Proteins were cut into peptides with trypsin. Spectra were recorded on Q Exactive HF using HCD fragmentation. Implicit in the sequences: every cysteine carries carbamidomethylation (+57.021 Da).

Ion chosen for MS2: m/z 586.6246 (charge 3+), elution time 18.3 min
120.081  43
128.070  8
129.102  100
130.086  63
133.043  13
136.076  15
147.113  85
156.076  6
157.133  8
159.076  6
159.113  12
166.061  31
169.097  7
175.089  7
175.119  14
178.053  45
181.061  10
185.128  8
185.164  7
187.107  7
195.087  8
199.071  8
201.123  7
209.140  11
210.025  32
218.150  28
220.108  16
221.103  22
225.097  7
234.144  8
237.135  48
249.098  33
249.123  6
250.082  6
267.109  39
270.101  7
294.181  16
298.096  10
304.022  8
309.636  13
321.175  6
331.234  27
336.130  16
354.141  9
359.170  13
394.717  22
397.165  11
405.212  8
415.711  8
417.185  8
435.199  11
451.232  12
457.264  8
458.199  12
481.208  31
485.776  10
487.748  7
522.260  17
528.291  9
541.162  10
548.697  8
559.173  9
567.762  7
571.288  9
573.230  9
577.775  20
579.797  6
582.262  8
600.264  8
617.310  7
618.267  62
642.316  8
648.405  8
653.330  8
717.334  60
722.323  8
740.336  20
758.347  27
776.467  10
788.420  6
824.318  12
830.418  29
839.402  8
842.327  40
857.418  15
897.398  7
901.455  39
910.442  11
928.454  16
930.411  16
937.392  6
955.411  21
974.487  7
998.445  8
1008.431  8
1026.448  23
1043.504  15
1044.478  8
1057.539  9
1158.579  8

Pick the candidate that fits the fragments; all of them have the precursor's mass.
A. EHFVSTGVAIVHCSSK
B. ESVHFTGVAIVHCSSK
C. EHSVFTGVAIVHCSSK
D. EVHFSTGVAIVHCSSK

C fits best. b and y ions matched in the spectrum: 19 for A, 19 for B, 21 for C and 18 for D.

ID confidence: 0.99
Matched peaks: 120.081 [immonium F] | 129.102 [y1-H2O] | 130.086 [y1-NH3] | 133.043 [immonium C(cam)] | 147.113 [y1] | 157.133 [internal AI-CO] | 159.076 [internal TG] | 159.113 [internal SV-CO] | 169.097 [internal SV-H2O] | 185.128 [internal AI] | 187.107 [internal SV] | 209.140 [internal VH-CO] | 225.097 [internal HS] | 234.144 [y2] | 237.135 [internal VH] | 249.098 [b2-H2O] | 249.123 [internal FT] | 267.109 [b2] | 270.101 [internal HC-CO] | 298.096 [internal HC] | 309.636 [y5(2+)] | 321.175 [y3] | 336.130 [b3-H2O] | 354.141 [b3] | 359.170 [y6(2+)] | 397.165 [internal VHC] | 405.212 [internal VFTG] | 415.711 [y7(2+)] | 435.199 [b4-H2O] | 451.232 [y8(2+)] | 481.208 [y4] | 571.288 [y11-NH3(2+)] | 579.797 [y11(2+)] | 582.262 [b5-H2O] | 618.267 [y5] | 653.330 [y12(2+)] | 717.334 [y6] | 740.336 [b7-H2O] | 758.347 [b7] | 830.418 [y7] | 839.402 [b8-H2O] | 857.418 [b8] | 901.455 [y8] | 910.442 [b9-H2O] | 928.454 [b9] | 1057.539 [y10] | 1158.579 [y11]